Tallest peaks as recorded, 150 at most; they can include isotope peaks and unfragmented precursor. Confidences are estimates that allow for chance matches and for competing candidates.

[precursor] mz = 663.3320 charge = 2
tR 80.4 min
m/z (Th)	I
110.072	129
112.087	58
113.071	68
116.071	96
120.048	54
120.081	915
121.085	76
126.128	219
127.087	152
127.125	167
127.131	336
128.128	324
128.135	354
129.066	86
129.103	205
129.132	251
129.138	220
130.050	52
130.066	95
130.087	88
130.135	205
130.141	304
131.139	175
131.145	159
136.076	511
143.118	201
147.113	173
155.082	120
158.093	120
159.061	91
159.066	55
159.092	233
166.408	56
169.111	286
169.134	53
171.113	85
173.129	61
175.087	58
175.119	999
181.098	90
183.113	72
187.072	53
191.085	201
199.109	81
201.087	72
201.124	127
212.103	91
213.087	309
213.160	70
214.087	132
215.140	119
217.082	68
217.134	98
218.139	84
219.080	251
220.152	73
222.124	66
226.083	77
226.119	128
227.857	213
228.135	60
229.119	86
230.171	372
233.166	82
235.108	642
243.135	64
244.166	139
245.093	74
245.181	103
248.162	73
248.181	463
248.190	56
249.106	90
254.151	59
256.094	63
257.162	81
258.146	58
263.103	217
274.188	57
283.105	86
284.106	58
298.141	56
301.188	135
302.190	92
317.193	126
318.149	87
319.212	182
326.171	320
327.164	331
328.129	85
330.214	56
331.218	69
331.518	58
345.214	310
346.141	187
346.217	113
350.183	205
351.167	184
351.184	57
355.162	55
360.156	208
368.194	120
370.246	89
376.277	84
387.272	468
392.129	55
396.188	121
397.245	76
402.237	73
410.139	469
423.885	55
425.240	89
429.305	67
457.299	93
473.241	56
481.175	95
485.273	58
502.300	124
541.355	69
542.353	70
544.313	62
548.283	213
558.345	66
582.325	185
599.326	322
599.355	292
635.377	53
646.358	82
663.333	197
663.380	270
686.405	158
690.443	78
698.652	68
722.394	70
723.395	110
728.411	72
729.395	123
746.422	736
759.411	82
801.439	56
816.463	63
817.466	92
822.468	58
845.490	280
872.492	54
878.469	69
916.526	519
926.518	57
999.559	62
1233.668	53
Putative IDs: {"DFM[+15.9949]AVFPDLVR": "99%"}
Mods: oxidation on M3; Elemental formula: C61H92N14O17S; Monoisotopic mass: 1324.6486 Da; Mass error: +0.7 ppm; Order not shown by the fragments: D1-F2
Explained peaks: y1 at 175.119; Imm-F at 120.081; y6 at 746.422; a2 at 235.108; y8 at 916.526; b3 at 410.139; y3 at 387.272; reporter ion at 128.135; reporter ion at 127.131; reporter ion at 128.128; int PDL at 326.171; reporter ion at 130.141; y5 at 599.355; y7 at 845.490; reporter ion at 129.132; reporter ion at 129.138; reporter ion at 126.128; b2 at 263.103; int FPD at 360.156; reporter ion at 130.135; precursor^2 at 663.333; b3-CH4SO at 346.141; y5-NH3 at 582.325; reporter ion at 131.139; reporter ion at 127.125; reporter ion at 131.145; y4 at 502.300; y6-NH3 at 729.395; y1-NH3 at 158.093; b4 at 481.175; int PDLV at 425.240; y3-NH3 at 370.246; int M[+15.9949]AV at 318.149; y2-NH3 at 257.162; Imm-F M+1 at 121.085; b2-H2O at 245.093; y6-H2O at 728.411; y9-CH4SO at 999.559; Imm-R-NH3 at 112.087; y4-NH3 at 485.273; y2 at 274.188; int FPDL at 473.241; b3-H2O at 392.129

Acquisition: The specimen is from Drosophila melanogaster. EdU pulse (about 10 min) or thymidine chase (30 min), formaldehyde fixation, click biotinylation, streptavidin capture; trypsin digestion, TMT10plex labelling, MudPIT LC-MS/MS on Exploris 480 (embryos) or Q Exactive HF (S2 cells), Proteome Discoverer search results. Experimental condition: extract: iPOND streptavidin pull-down of EdU-labelled nascent chromatin; multiplexed conditions: EdU pulse and thymidine chase replicates. Protein digestion was performed with trypsin. Precursor fragmentation: HCD.